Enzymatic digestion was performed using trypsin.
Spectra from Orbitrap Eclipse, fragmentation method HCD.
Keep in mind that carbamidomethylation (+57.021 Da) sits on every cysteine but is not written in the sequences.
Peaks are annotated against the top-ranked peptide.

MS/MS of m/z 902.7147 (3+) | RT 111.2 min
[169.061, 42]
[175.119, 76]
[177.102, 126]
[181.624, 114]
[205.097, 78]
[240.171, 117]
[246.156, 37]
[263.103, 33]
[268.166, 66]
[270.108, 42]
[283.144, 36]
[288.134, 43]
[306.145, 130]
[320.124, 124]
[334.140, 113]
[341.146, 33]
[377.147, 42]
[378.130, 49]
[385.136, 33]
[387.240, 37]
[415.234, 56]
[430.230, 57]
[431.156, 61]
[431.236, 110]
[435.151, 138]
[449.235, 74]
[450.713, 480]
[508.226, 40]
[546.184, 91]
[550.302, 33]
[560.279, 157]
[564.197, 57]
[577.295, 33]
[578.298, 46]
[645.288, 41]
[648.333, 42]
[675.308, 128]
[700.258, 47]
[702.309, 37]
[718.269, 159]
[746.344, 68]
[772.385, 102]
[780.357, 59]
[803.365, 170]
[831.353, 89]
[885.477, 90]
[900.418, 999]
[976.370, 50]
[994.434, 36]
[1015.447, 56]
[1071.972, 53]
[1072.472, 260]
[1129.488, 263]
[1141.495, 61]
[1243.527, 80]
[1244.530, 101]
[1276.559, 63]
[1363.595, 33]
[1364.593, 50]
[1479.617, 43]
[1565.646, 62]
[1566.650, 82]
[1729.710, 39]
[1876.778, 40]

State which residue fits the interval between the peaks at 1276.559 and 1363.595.
The gap is 87.036, which matches serine (S), residue mass 87.032.

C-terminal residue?
Arginine, symbol R.

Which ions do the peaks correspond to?
y9: 900.418
y9^2+: 450.713
y12: 1129.488
y11: 1072.472
y8: 803.365
b7: 718.269
y5: 560.279
int(GFDD): 435.151
a3: 306.145
y6: 675.308
int(GF-CO): 177.102
int(GFD): 320.124
b3: 334.140
y4: 431.236
b5-H2O: 546.184
b8: 831.353
y16 isotope: 1566.650
int(GF): 205.097
y1: 175.119
y7: 746.344
int(PGI): 268.166
y13: 1276.559
y16: 1565.646
b10: 1141.495
b4-H2O: 431.156
b5: 564.197
y10: 1015.447
int(PGIF): 415.234
y21^2+: 1071.972
y14 isotope: 1364.593
int(FDD): 378.130
b7-H2O: 700.258
int(PGIFY): 578.298
b2-H2O: 169.061
int(DPG): 270.108
int(FGGD): 377.147
y10^2+: 508.226
y2: 246.156
int(DPGA): 341.146
y14: 1363.595
int(FD): 263.103
int(DDPG): 385.136

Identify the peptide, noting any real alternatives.
[Acetyl]-SGFDDPGIFYSDSFGGDPGADEGQAR
ID confidence: almost certain, 99%
Next best: none close

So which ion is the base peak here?
m/z 900.418 = y9; the last 9 residues (PGADEGQAR), charge 1+.